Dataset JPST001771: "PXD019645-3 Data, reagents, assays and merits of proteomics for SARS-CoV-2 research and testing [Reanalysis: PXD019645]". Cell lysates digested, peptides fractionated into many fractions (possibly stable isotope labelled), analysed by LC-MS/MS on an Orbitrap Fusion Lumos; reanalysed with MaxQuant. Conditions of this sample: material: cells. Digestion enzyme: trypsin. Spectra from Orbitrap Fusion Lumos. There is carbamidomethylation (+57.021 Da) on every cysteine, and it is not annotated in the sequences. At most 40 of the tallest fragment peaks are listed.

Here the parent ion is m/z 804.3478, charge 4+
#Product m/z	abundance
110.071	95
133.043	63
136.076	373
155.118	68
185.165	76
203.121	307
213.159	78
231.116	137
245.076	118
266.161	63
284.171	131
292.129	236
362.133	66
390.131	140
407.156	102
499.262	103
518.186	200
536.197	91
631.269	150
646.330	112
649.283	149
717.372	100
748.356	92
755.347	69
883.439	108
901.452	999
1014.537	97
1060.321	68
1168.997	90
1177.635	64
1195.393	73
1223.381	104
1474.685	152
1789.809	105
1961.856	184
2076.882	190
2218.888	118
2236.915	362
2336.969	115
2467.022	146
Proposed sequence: EDYQLVMVCDGDWEHCYLPSAFSQHK
Match confidence: 99%
PTMs: only the fixed ones
Elemental formula: C141H200N36O45S3
Share of listed intensity explained: 88%
Precursor neutral mass: 3213.362 Da
Peak annotations: y8 901.452, imm(Y) 136.076, y18 2236.915, internal VM-CO 203.121, internal YQ 292.129, b4-H2O 518.186, y17 2076.882, y16 1961.856, y12 1474.685, b5-H2O 631.269, b5 649.283, y20 2467.022, b3-H2O 390.131, internal VM 231.116, y2 284.171, b2 245.076, y18-H2O 2218.888, y5 646.330, y8-H2O 883.439, y14 1789.809, y4 499.262, internal DYQ 407.156, y6 717.372, y9 1014.537, imm(H) 110.071, b6 748.356, b4 536.197, internal LV 213.159, internal LV-CO 185.165, y2-H2O 266.161, imm(C(cam)) 133.043